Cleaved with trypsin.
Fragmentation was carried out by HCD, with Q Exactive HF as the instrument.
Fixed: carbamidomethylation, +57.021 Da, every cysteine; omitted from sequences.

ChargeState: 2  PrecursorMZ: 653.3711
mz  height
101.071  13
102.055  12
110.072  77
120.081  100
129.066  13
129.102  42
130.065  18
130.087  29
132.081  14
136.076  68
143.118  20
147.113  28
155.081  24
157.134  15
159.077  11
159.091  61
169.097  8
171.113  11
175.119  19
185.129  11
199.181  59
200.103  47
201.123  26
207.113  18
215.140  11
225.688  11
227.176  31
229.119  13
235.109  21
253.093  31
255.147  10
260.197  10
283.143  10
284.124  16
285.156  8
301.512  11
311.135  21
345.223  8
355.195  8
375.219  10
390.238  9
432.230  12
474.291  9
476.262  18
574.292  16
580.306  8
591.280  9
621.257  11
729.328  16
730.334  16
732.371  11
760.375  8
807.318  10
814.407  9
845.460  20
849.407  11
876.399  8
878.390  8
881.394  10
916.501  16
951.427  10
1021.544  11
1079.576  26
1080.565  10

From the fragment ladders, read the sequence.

The precursor appears at m/z 653.3711 with charge 2+; its neutral mass is 1304.728 Da.

The y-ion series, read from the C-terminus, with a start of 19.018 (water plus a proton):
y1 147.113: +128.095 = K
y3 375.219: +228.106 = a gap consistent with D + L/I, or E + V, or M + P
y4 474.291: +99.072 = V
y6 732.371: +258.080 = maybe E + E
y7 845.460: +113.089 = L/I
y8 916.501: +71.041 = A
y9 1079.576: +163.075 = Y
Remaining mass between the last y ion and MH+: 226.16 = maybe L/I + L/I

b series from the N-terminal end, starting value H+ (1.007):
b2 227.176: +226.169 = maybe L/I + L/I
b3 390.238: +163.062 = Y

Putting the steps together: [226.169]YAL[258.080]V[228.106]K. This is not a full sequence. Read L as L or I.

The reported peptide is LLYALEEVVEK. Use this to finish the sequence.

- LL: calculated 226.168, observed 226.169
- EE: calculated 258.085, observed 258.080
- VE: calculated 228.111, observed 228.106
Total: 1304.723 Da calculated, 1304.728 Da from the precursor.

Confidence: secure, 99%
Peaks accounted for: y1 +K (147.11) | y3 +VE (375.22) | y4 +V (474.29) | y6 +EE (732.37) | y7 +L (845.46) | y8 +A (916.50) | y9 +Y (1079.58) | b2 +LL (227.18) | b3 +Y (390.24) | y1-H2O (129.10) | y1-NH3 (130.09) | a2 (199.18) | E immonium (102.06) | Y immonium (136.08)